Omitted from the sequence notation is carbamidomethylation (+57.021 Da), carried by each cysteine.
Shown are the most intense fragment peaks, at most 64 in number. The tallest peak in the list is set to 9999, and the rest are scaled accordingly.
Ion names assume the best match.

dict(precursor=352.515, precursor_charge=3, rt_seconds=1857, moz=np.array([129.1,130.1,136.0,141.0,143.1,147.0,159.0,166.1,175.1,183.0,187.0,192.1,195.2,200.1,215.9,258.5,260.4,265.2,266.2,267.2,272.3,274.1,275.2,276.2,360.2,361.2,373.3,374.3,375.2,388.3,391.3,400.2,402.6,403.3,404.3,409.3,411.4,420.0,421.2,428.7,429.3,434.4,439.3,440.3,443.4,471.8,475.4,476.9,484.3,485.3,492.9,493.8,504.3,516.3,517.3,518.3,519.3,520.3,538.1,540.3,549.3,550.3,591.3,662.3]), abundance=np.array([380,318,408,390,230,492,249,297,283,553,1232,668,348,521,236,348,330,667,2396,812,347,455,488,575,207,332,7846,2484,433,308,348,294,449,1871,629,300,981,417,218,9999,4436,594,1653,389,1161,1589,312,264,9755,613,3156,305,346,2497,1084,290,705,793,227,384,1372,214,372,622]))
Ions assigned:
y1: 147.0
b2: 200.1
y3-H2O: 373.3
y3-H2O isotope: 374.3
y8++: 428.7
y9++: 492.9
y4: 520.3
y5: 591.3
y6: 662.3
Assignment: AQGHAAEMLK - almost certain
Modified residues: none
Elemental formula: C44H74N14O14S
Theoretical neutral mass: 1054.5230 Da
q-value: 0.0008
From protein: thioredoxin-dependent peroxiredoxin (bcp, Q6MM40)
Residues: 142-151
Taxon: Bdellovibrio bacteriovorus
Precursor neutral mass: 1054.523 Da
Stretches of unproven order: G3-H4, E7-L9

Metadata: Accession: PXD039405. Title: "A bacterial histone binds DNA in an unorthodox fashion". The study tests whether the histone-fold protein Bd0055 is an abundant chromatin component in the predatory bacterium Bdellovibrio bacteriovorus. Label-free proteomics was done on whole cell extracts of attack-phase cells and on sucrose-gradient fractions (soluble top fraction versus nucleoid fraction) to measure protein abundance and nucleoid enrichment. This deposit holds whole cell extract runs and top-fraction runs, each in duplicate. Sample details: organism: Bdellovibrio bacteriovorus; material: cells; extract: sucrose gradient top fraction (soluble cytosolic proteins); method: LTQ Orbitrap Velos, CID, 120 min stepped gradient. Peptides were produced with trypsin as the protease. MS/MS fragmentation: CID. Fragment tolerance: 0.5 m/z.